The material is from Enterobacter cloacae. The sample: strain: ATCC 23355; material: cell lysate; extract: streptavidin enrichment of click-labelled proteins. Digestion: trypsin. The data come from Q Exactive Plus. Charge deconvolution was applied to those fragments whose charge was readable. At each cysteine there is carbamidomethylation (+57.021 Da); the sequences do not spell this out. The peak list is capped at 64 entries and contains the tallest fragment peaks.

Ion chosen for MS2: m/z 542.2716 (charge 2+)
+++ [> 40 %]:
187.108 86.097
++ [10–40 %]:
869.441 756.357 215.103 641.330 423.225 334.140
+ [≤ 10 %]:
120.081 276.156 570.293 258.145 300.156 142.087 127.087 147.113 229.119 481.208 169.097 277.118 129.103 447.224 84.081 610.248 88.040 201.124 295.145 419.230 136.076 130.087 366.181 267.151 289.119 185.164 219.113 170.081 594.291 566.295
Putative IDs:
  DVIDAFFEK: 99%
Modifications: none
Theoretical neutral mass: 1082.5284 Da
Precursor error: +0.2 ppm
Cleavages seen: 7 of 8
Order not shown by the fragments: D1-V2
What each peak is: 187.108 -> a2 | 86.097 -> L/I immonium | 869.441 -> y7 | 756.357 -> y6 | 215.103 -> b2 | 641.330 -> y5 | 423.225 -> y3 | 334.140 -> internal DAF | 120.081 -> F immonium | 276.156 -> y2 | 570.293 -> y4 | 258.145 -> y2-H2O | 300.156 -> internal IDA | 147.113 -> y1 | 229.119 -> internal ID | 481.208 -> internal DAFF | 277.118 -> internal FE | 129.103 -> y1-H2O | 447.224 -> internal IDAF | 84.081 -> K-NH3 immonium | 88.040 -> a1 | 201.124 -> internal ID-CO | 295.145 -> internal FF | 130.087 -> y1-NH3 | 366.181 -> internal AFF | 267.151 -> internal FF-CO | 219.113 -> internal AF